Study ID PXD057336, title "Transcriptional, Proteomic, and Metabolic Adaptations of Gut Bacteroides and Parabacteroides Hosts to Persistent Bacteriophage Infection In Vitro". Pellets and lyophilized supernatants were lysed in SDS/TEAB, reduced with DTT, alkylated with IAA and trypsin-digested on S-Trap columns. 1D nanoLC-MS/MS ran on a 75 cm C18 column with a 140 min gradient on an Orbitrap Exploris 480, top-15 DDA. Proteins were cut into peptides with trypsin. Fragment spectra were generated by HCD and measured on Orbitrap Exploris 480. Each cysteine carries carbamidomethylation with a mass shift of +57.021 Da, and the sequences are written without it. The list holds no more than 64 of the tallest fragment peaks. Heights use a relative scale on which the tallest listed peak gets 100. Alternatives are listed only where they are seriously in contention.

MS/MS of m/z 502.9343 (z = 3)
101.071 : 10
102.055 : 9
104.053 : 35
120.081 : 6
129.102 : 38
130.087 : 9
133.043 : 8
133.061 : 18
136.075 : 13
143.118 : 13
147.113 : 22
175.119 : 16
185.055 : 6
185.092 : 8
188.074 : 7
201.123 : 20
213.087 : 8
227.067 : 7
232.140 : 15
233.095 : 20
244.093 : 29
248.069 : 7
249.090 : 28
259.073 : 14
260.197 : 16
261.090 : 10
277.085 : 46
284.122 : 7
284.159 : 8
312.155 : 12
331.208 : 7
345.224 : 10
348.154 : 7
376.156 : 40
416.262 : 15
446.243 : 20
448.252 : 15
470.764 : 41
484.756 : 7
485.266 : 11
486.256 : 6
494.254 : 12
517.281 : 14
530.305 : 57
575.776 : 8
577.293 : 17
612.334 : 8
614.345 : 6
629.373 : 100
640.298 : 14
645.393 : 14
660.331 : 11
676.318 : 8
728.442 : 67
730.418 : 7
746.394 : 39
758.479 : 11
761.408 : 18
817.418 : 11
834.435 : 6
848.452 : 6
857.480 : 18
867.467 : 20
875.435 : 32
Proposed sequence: YERLPASLESVSR
Match confidence: very likely
Lower-ranked matches: none in contention
Modifications: none
Chemical formula: C65H107N19O22
Precursor error: -1.8 ppm
Bonds covered: 5 of 12
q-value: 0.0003
Precursor neutral mass: 1505.781 Da
Assignments:
| m/z | ion |
|---|---|
| 102.055 | immonium E |
| 136.075 | immonium Y |
| 175.119 | y1 |
| 448.252 | y4 |
| 577.293 | y5 |
| 817.418 | b7 |
| 848.452 | y8 |
Probable co-eluting peptide: M(ox)EVVNALGR/2 at m/z 502.76, with y2 232.140, b2 277.085, y3 345.224, b3 376.156, y4 416.262, y5 530.305, y6 629.373, y7 728.442, y8 857.480